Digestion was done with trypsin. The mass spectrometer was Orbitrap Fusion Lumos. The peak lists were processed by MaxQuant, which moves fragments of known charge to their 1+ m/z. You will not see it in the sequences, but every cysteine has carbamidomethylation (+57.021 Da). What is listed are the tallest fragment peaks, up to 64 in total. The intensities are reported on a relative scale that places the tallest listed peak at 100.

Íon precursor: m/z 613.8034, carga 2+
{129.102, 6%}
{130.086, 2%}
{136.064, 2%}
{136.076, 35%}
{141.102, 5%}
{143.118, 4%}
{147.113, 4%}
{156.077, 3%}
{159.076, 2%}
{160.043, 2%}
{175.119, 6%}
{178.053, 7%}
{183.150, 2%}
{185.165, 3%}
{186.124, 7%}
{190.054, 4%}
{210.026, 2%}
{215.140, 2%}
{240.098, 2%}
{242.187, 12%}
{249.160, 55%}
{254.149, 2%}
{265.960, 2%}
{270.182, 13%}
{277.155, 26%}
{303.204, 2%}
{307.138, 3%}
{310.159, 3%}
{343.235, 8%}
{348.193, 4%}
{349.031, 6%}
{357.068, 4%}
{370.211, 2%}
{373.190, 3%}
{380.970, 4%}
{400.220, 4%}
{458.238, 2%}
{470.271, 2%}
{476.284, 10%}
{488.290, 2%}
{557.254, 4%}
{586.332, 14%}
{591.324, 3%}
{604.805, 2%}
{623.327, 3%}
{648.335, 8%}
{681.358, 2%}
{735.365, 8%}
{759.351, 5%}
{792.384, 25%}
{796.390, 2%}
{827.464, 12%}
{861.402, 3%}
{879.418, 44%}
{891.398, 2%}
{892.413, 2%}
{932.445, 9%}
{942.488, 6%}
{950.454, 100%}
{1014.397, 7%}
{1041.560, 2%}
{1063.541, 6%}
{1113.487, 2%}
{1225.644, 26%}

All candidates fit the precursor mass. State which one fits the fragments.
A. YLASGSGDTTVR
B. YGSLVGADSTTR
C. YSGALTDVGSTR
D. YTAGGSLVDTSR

A, i.e. YLASGSGDTTVR. Number of matched b and y ions: 10 for A, 3 for B, 3 for C and 2 for D.

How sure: 99%
Assignments: 175.119 y1; 476.284 y4; 648.335 y6; 735.365 y7; 792.384 y8; 879.418 y9; 950.454 y10; 1063.541 y11; 277.155 b2; 348.193 b3; 861.402 y9-H2O; 932.445 y10-H2O; 249.160 a2; 604.805 parent-H2O++; 159.076 internal AS; 136.076 imm(Y)